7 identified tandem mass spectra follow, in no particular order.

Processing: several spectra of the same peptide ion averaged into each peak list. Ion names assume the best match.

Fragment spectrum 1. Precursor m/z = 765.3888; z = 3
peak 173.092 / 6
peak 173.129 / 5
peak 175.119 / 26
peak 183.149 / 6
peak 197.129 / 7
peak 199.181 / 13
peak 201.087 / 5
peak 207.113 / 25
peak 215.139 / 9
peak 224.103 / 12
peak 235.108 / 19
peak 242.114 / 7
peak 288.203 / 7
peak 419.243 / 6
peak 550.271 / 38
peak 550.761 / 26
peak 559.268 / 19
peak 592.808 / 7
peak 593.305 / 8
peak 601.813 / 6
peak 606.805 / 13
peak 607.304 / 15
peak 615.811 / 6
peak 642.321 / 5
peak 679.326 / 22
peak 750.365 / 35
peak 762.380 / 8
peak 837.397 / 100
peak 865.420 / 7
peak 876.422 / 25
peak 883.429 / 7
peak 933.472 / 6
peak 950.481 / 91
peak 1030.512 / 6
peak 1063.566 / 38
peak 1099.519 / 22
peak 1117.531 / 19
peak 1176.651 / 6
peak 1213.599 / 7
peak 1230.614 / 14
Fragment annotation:
mz,ion
837.40,y7
950.48,y8
1063.57,y9
750.37,y6
175.12,y1
207.11,a2
679.33,y5
235.11,b2
224.10,PGS-H2O internal
762.38,b7
288.20,y2
242.11,PGS internal
173.09,AE-CO internal
1176.65,y10
419.24,y3
201.09,AE internal
Putative peptide: YAGQDKVN[Deamidated]PGSIILSAEMMLR (firm, 98%)
Species: Escherichia coli

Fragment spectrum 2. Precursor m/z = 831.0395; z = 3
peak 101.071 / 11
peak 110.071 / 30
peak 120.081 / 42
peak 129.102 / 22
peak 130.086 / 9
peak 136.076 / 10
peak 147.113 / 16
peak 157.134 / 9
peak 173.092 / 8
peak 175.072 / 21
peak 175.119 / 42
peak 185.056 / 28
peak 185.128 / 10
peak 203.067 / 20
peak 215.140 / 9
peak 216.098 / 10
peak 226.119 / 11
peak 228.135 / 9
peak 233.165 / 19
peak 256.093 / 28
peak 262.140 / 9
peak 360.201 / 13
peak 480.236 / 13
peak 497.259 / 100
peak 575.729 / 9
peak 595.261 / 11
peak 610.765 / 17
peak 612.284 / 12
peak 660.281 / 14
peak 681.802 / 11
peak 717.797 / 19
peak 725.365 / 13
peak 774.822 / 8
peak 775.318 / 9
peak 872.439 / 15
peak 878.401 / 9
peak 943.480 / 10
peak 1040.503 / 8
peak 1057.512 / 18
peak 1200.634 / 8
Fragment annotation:
mz,ion
497.26,y4
120.08,immonium F
175.12,y1
110.07,immonium H
1057.51,y9
872.44,y7
360.20,y3
725.37,y6
480.24,y4-NH3
612.28,y5
101.07,immonium Q
595.26,y5-NH3
216.10,SQ internal
943.48,y8
228.14,IN internal
1040.50,y9-NH3
173.09,AT internal
Putative peptide: DSATSQFFINVADNAFLDHGQR with a potassium ion in place of a proton (+37.956 Da) (unlocalised) (good, 90%)
Species: Escherichia coli

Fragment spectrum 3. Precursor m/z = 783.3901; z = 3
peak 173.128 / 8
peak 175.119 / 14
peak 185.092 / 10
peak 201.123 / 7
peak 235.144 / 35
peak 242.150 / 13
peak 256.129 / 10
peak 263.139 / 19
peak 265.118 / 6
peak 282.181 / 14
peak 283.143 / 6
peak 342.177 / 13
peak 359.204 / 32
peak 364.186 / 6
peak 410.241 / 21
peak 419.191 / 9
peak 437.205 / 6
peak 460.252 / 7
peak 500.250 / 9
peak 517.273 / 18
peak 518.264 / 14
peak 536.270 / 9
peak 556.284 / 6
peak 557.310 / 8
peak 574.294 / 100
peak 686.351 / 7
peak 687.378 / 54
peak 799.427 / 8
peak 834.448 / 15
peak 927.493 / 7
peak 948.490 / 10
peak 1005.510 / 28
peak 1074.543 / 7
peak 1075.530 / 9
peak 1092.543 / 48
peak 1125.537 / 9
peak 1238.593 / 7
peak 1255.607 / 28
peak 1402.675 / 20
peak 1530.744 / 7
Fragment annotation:
mz,ion
574.29,y6
687.38,y7
1092.54,y11
235.14,a2
359.20,y3
1255.61,y12
1005.51,y10
1402.68,y13
263.14,b2
517.27,y5
834.45,y8
518.26,b5-H2O
175.12,y1
282.18,PAL internal
342.18,y3-NH3
948.49,y9
185.09,PS internal
256.13,GTP internal
500.25,y5-NH3
536.27,b5
799.43,b8-H2O
686.35,b7-H2O
460.25,y4
437.21,YTTA internal
265.12,YT internal
556.28,y6-H2O
364.19,b3
Putative peptide: VYTTAPALQ[Deamidated]FYSGNFLGGTPSR (firm, 99%)
Species: Escherichia coli

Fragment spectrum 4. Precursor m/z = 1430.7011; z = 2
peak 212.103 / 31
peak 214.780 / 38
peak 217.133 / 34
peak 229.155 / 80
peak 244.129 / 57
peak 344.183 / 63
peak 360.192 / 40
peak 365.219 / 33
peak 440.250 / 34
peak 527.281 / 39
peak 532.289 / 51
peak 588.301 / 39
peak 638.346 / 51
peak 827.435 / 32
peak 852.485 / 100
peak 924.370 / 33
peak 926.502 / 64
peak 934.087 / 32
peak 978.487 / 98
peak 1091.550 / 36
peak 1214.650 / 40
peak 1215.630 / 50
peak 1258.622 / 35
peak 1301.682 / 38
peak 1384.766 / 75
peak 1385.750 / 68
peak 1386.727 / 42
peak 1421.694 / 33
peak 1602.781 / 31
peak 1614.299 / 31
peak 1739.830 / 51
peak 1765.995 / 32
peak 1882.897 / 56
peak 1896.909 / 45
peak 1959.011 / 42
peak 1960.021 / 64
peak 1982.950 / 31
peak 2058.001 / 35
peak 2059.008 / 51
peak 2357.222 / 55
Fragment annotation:
mz,ion
978.49,y8
244.13,SGV internal
1882.90,b17
1739.83,y14
532.29,y4
1091.55,y9
1258.62,b12
1421.69,b13
1602.78,y13
1982.95,y17
Putative peptide: YGALMQTISGVHYNFSLPMAFWQAK (good, 90%)
Species: Escherichia coli

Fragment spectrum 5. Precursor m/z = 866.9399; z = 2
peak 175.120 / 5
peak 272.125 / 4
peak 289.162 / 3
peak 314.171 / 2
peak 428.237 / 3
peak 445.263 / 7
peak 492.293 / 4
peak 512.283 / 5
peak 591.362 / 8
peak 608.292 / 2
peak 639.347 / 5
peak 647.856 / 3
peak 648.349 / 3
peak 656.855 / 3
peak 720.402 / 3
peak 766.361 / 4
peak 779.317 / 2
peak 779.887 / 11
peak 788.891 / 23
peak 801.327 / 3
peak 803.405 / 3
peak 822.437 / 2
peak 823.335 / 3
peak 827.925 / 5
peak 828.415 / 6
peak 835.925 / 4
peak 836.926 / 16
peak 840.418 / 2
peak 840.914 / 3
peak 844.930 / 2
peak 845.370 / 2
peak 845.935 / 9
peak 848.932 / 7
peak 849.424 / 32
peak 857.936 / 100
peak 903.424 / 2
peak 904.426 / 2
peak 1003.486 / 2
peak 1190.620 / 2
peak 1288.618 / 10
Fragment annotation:
mz,ion
857.94,p-H2O 2+
779.89,b14 2+
1288.62,b12
445.26,y3
175.12,y1
289.16,y2
428.24,y3-NH3
647.86,y11-H2O 2+
656.86,y11 2+
648.35,y11-NH3 2+
1003.49,b9
Putative peptide: YAGEPTRVEIGDRNR (good, 90%)
Species: Escherichia coli

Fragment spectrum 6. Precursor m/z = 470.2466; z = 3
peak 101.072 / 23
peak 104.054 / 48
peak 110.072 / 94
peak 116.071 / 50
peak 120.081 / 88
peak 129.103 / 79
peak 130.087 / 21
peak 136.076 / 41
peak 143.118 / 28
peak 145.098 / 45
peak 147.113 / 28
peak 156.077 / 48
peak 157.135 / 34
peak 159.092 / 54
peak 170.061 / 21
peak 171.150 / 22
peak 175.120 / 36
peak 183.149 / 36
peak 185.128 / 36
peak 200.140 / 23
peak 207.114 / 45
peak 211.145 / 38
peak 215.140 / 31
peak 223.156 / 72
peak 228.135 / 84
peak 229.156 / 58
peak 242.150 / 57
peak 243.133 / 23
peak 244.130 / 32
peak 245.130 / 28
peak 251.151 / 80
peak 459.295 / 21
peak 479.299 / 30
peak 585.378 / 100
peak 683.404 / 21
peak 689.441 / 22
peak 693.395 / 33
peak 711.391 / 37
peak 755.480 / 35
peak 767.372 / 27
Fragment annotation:
mz,ion
120.08,immonium F
129.10,y1-H2O
104.05,immonium M
693.40,y6
147.11,y1
101.07,immonium Q
171.15,a2
459.30,y4
130.09,y1-NH3
Putative peptide: VVNSNAMSFLAQK (good, 90%)
Species: Escherichia coli

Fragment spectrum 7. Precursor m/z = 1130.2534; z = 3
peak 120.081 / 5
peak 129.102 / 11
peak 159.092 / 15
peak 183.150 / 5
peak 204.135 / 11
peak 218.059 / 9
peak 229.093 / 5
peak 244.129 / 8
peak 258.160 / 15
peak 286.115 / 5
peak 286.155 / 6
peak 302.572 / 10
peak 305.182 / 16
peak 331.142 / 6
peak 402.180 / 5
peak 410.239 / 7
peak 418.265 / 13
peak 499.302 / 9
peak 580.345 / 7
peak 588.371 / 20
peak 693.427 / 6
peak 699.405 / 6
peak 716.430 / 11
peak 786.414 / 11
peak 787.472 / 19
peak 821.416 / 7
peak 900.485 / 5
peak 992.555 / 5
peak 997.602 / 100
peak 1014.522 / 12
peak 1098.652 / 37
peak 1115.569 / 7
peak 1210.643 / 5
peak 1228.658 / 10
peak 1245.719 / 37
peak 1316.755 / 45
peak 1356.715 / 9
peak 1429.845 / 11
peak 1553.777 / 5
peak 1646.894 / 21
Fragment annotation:
mz,ion
997.60,y10
1316.76,y13
1098.65,y11
1245.72,y12
1646.89,y16
588.37,y6
787.47,y8
305.18,y3
159.09,immonium W
258.16,a2
418.27,y4
1014.52,b9
786.41,b7
716.43,y7
129.10,y1-H2O
204.14,y2
1429.85,y14
1228.66,b11
218.06,GC[Carbamidomethyl] internal
1356.72,b12
499.30,y10 2+
244.13,DK internal
580.35,PLAQGL internal
410.24,PLAQ internal
1115.57,b10
699.41,y7-NH3
286.16,b2
331.14,GC[Carbamidomethyl]I internal
120.08,immonium F
1210.64,b11-H2O
402.18,GC[Carbamidomethyl]IA internal
Putative peptide: WVDKSGLLDTLQN[Deamidated]N[Deamidated]GVGC[Carbamidomethyl]IAFTPLAQGLLTGK (good, 95%)
Species: Escherichia coli

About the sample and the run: Biological source: Escherichia coli. The data were collected using HCD fragmentation.